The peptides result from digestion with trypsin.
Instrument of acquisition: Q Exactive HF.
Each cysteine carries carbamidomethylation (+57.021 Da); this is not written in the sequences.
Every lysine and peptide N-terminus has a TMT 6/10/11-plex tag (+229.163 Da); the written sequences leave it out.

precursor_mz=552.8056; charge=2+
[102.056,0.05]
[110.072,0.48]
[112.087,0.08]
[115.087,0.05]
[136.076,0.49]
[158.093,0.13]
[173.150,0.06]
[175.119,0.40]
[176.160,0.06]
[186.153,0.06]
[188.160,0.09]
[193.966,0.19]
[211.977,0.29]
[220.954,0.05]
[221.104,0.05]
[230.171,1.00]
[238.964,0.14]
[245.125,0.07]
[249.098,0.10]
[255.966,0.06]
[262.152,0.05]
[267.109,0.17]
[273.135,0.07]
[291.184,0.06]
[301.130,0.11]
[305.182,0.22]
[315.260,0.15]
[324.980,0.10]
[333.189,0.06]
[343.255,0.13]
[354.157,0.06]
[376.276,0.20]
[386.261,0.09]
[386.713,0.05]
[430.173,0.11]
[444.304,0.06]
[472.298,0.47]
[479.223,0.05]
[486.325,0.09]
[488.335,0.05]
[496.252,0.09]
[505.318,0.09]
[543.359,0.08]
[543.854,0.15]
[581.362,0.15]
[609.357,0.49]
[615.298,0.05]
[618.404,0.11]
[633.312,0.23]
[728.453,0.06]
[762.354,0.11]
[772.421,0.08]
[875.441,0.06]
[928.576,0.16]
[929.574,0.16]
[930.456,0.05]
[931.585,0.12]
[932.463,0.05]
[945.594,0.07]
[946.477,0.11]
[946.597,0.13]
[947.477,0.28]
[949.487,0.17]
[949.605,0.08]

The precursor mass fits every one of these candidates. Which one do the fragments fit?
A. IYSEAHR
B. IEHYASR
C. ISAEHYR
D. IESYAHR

Option B, IEHYASR.

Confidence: 99%
Assigned peaks:
- 102.056: E immonium
- 110.072: H immonium
- 112.087: R-NH3 immonium
- 136.076: Y immonium
- 158.093: y1-NH3
- 175.119: y1
- 230.171: tag ion
- 245.125: y2-NH3
- 249.098: internal-EH-H2O
- 262.152: y2
- 267.109: internal-EH
- 273.135: internal-HY-CO
- 301.130: internal-HY
- 315.260: a1
- 333.189: y3
- 343.255: b1
- 386.713: b4^2+
- 430.173: internal-EHY
- 444.304: a2
- 472.298: b2
- 479.223: y4-NH3
- 496.252: y4
- 581.362: a3
- 609.357: b3
- 615.298: y5-H2O
- 633.312: y5
- 762.354: y6
- 772.421: b4